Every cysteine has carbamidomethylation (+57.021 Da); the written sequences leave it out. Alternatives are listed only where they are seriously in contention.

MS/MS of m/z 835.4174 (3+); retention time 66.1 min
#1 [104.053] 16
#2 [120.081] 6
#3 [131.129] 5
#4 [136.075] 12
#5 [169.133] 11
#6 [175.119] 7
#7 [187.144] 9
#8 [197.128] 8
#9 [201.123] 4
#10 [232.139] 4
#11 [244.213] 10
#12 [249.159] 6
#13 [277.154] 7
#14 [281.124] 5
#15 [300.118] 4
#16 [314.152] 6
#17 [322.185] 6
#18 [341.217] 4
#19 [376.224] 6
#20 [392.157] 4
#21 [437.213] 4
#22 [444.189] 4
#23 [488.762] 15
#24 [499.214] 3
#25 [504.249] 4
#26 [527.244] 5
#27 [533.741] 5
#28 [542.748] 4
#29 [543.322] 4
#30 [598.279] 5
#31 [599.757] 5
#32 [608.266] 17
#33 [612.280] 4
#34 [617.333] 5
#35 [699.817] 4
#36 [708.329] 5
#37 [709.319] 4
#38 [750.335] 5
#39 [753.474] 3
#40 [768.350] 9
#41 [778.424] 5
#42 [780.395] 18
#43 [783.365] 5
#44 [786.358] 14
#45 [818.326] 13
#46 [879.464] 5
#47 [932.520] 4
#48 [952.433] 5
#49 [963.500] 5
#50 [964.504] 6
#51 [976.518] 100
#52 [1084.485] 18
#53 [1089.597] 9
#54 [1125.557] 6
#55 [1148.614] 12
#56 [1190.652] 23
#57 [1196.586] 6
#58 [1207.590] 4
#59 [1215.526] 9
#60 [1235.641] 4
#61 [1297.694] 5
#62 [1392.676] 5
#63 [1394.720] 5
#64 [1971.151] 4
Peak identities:
- 104.053: Imm-M
- 136.075: Imm-Y
- 169.133: a2
- 175.119: y1
- 197.128: b2
- 201.123: VT internal
- 249.159: YL-CO internal
- 277.154: YL internal
- 300.118: PSD internal
- 376.224: VYL internal
- 488.762: y8++
- 499.214: PSDQA internal
- 504.249: y4
- 527.244: b5
- 598.279: b6
- 617.333: y5
- 768.350: b8-H2O
- 780.395: y6
- 786.358: b8
- 879.464: y7
- 952.433: b10-H2O
- 976.518: y8
- 1084.485: b11
- 1089.597: y9
- 1190.652: y10
- 1215.526: b12
Assignment: VPSDQASTPSNMVTLPVYLNQSR (confidence 0.98)
Mods: none | Chemical formula: C107H174N30O37S | Error: -2.9 ppm | Share of listed intensity explained: 60% | Bonds covered: 14 of 22 | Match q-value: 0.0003 | Order not shown by the fragments: V1-P2, S3-Q5, S7-T8, P9-N11, N20-S22

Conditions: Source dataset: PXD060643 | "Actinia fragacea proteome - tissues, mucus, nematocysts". Species: Actinia fragacea. Sample details: material: nematocysts; extract: SDT buffer protein extract, trypsin digest. Digest: trypsin. Analysis was carried out on Q Exactive HF.